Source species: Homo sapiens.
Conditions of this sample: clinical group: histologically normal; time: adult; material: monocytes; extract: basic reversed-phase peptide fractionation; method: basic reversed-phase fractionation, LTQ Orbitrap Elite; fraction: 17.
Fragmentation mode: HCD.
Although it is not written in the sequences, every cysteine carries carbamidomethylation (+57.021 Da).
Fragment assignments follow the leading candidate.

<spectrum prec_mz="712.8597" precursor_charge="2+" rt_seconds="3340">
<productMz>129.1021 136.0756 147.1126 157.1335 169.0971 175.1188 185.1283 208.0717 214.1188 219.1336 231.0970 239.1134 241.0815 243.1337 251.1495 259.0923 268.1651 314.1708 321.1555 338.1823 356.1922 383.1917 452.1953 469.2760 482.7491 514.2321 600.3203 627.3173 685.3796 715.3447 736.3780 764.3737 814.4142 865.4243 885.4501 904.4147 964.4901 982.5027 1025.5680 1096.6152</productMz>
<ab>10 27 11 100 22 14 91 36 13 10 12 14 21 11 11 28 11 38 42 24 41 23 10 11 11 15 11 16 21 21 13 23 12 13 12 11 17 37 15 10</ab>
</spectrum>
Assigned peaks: 157.1335 a2 | 169.0971 int. PA | 185.1283 b2 | 219.1336 y2 | 231.0970 int. EE-28 | 239.1134 int. HT | 241.0815 int. EE-18 | 243.1337 int. LE | 251.1495 int. LH | 259.0923 int. EE | 268.1651 int. PAV | 314.1708 b3 | 338.1823 y3-18 | 356.1922 y3 | 383.1917 int. PAVD | 469.2760 y4 | 482.7491 y9-18(2+) | 514.2321 int. PAVDM | 600.3203 y5 | 627.3173 int. PAVDML | 715.3447 y6 | 814.4142 y7 | 885.4501 y8 | 964.4901 y9-18 | 982.5027 y9
Call: ALEEPAVDMLHTV
Est. probability: 99%
Competing matches: none
Modifications: none | Protein match: Interferon-induced GTP-binding protein Mx1 (MX1, P20591) | Taxon: Homo sapiens | Residues whose order the peaks leave open: A1-L2, T12-V13